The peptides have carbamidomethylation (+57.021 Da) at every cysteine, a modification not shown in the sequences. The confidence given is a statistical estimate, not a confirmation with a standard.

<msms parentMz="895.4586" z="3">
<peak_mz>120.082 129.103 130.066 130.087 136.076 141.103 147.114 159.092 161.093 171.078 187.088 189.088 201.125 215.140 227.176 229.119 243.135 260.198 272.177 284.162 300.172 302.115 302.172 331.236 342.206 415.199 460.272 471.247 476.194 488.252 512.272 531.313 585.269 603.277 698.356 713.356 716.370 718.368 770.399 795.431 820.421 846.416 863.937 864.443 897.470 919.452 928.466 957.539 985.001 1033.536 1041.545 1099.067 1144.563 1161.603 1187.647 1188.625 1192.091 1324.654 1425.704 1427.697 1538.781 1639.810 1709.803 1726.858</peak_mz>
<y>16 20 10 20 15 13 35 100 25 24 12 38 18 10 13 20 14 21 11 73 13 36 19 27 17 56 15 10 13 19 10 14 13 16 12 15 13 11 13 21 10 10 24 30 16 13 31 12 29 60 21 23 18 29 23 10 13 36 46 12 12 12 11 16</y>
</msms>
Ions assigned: Imm-W 159.092 | b3-H2O 284.162 | y9 1033.536 | LWD internal 415.199 | y12 1425.704 | b2 189.088 | y11 1324.654 | WD internal 302.115 | y1 147.114 | y16++ 928.466 | y15++ 13C 864.443 | y10 1161.603 | y17++ 985.001 | y3 331.236 | a2 161.093 | b2-H2O 171.078 | y15++ 863.937 | y19++ 1099.067 | y18++ 1041.545 | y7 795.431 | y2 260.198 | y1-H2O 129.103 | y1-NH3 130.087 | DL internal 229.119 | b3 302.172 | b4 488.252 | SL internal 201.125 | y10-NH3 1144.563 | DLL internal 342.206 | y15 1726.858 | b5 603.277 | y4 460.272 | y12++ 713.356 | Imm-Y 136.076 | y5 531.313 | LE internal 243.135 | LW internal 300.172 | y16-H2O++ 919.452 | b5-H2O 585.269 | y20++ 1192.091 | LL internal 227.176 | b6 716.370 | y13 1538.781 | y14 1639.810 | b6-H2O 698.356 | LW-CO internal 272.177 | TL internal 215.140 | DLLE internal 471.247 | y14++ 820.421
Candidates, best first:
1. TSLWDLLESTLTYQHTTYAEAIK - very high
Modified residues: none; Calculated mass: 2683.3381 Da; Backbone bonds with an ion: 19 of 22; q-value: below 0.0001; Neutral mass: 2683.354 Da; Order not shown by the fragments: T1-S2, H15-T16, T17-Y18

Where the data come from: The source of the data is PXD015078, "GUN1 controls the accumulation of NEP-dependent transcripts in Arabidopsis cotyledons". The specimen is from Arabidopsis thaliana. Soluble protein extracts from 6-day-old seedlings grown on plates with or without the plastid translation inhibitor lincomycin were analysed by DDA proteomics to find chloroplast transit peptide fragments. Wild type and gun1 mutants were compared; the runs here are wild type (Col-0) only. Sample conditions: strain: Col-0; genotype: wild type; material: seedlings (cotyledons); treatment: lincomycin; time: 6 days after sowing; extract: soluble protein fraction. Digestion: trypsin. Measured on Q Exactive.